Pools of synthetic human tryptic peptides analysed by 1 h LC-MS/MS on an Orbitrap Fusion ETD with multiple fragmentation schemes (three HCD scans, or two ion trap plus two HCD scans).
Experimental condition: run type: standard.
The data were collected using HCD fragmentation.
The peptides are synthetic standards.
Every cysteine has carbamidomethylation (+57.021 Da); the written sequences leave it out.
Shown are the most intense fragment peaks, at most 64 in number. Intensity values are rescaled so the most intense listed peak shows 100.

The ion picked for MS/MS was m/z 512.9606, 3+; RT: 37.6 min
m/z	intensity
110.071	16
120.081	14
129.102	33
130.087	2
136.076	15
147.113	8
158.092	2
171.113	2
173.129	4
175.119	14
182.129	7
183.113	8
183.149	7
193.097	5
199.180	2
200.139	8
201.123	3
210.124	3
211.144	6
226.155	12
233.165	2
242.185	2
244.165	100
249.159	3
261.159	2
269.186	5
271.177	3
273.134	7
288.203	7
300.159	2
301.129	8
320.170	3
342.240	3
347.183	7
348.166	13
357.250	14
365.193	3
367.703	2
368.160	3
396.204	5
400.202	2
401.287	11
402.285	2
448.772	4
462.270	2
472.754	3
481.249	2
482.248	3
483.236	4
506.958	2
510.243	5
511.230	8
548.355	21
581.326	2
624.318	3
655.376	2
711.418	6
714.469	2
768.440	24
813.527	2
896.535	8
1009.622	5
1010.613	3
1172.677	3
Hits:
  QVHYLKGYFLLR (almost certain)
Modifications: none; Formula: C75H113N19O16; Monoisotopic mass: 1535.8613 Da; Explained intensity: 47%; Backbone bonds with an ion: 10 of 11; Observed mass: 1535.860 Da; Residues the ladder does not order: Q1-V2
Interpreted peaks: 110.07 immonium H; 120.08 immonium F; 136.08 immonium Y; 158.09 y1-NH3; 175.12 y1; 200.14 a2; 210.12 b2-H2O; 233.17 internal FL-CO; 242.19 internal LK; 261.16 internal FL; 271.18 y2-NH3; 273.13 internal HY-CO; 288.20 y2; 301.13 internal HY; 347.18 b3-H2O; 348.17 b3-NH3; 365.19 b3; 368.16 internal GYF; 401.29 y3; 448.77 y7++; 462.27 internal YLKG; 506.96 p-H2O+++; 510.24 b4-H2O; 511.23 b4-NH3; 548.36 y4; 624.32 b5-NH3; 655.38 y10++; 711.42 y5; 768.44 y6; 896.54 y7; 1009.62 y8; 1172.68 y9